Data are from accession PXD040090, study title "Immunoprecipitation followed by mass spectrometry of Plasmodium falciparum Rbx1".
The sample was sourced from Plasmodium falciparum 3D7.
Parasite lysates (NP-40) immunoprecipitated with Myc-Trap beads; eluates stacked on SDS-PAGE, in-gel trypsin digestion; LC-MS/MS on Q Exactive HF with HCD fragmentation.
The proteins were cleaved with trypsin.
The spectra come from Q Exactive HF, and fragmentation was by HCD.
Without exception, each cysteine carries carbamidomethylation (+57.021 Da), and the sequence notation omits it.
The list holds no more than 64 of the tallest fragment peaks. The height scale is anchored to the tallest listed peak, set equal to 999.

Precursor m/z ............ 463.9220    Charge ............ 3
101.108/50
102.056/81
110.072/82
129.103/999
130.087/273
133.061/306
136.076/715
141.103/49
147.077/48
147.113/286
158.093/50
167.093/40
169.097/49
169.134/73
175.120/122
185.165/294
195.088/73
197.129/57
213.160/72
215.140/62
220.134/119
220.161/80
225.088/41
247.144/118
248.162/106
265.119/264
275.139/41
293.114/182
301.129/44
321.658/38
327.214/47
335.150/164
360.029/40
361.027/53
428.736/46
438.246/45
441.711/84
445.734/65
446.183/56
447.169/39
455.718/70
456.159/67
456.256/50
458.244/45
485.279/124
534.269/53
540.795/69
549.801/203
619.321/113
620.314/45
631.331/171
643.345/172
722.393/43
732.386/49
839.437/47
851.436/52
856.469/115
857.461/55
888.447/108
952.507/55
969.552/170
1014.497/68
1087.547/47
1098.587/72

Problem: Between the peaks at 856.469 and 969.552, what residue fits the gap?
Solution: The separation is 113.083, consistent with leucine or isoleucine (L/I) at residue mass 113.084.

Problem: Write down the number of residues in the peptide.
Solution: 12 residues.

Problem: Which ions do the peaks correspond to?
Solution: 147.113 (y1 +K); 248.162 (y2 +T); 643.345 (y6); 856.469 (y8 +GR); 428.736 (y8(2+)); 969.552 (y9 +L); 485.279 (y9(2+)); 1098.587 (y10 +E); 549.801 (y10(2+)); 631.331 (y11(2+) +Y); 129.103 (y1-H2O); 130.087 (y1-NH3); 839.437 (y8-NH3); 540.795 (y10-H2O(2+)); 275.139 (b2-NH3); 101.108 (a1); 458.244 (parent-NH3(3+)); 327.214 (int. LGR); 438.246 (int. RPPS); 456.256 (int. ELGR); 102.056 (immonium E); 136.076 (immonium Y)

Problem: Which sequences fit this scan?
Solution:
  KYELGRPPSNTK (very high, 99%)

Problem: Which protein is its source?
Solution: 40S ribosomal protein S8 (PF3D7_1408600, Q8IM10), residues 26 to 37.

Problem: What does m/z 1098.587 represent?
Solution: That's y10 at m/z 1098.587, in other words the last 10 residues (ELGRPPSNTK), charge 1+.